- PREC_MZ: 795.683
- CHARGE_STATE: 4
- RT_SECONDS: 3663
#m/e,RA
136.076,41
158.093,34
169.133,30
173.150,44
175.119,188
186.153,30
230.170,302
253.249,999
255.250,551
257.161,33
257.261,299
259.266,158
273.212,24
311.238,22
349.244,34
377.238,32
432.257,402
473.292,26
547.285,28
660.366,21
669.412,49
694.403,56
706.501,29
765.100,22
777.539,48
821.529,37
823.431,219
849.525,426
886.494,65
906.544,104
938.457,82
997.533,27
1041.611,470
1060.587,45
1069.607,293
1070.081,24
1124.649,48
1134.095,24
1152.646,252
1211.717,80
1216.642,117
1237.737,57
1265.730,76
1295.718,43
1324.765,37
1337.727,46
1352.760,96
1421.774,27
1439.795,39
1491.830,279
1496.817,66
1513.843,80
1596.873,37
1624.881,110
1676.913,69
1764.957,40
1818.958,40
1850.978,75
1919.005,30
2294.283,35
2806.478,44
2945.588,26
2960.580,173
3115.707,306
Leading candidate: [+229.1629]-FK[+229.1629]DGYM[+15.9949]ISSGQPVK[+229.1629]DYIDSAVR - 0.99
Mods: a TMT 6/10/11-plex tag on the N-terminus, a TMT 6/10/11-plex tag on K2, oxidation on M6 and a TMT 6/10/11-plex tag on K14; Formula: C134[13C]12H230N31[15N]3O42S; Bond coverage: 15 of 21; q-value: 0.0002; Residues whose order the peaks leave open: K2-D3, G10-Q11, P12-V13, S19-V21
What each peak is:
136.076	Y immonium
158.093	y(1)-NH3
175.119	y(1)
230.170	whole tag
257.161	y(2)-NH3
349.244	a(1)
377.238	b(1)
432.257	y(4)
547.285	y(5)
660.366	y(6)
669.412	internal PVK[+229.1629]D
706.501	a(2)
821.529	a(3)
823.431	y(7)
849.525	b(3)
906.544	b(4)
938.457	y(8)
1041.611	a(5)
1069.607	b(5)
1152.646	b(6)-CH4SO
1216.642	b(6)
1265.730	b(7)-CH4SO
1295.718	y(9)
1352.760	b(8)-CH4SO
1439.795	b(9)-CH4SO
1491.830	y(11)
1496.817	b(10)-CH4SO
1624.881	b(11)-CH4SO
1676.913	y(13)
1850.978	y(15)

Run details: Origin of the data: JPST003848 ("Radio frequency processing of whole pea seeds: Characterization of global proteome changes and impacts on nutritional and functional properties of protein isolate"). Organism of origin: Lathyrus oleraceus subsp. oleraceus. Conditions of this sample: material: seed protein isolate. Peptides were produced with trypsin as the protease. Acquired on Q Exactive.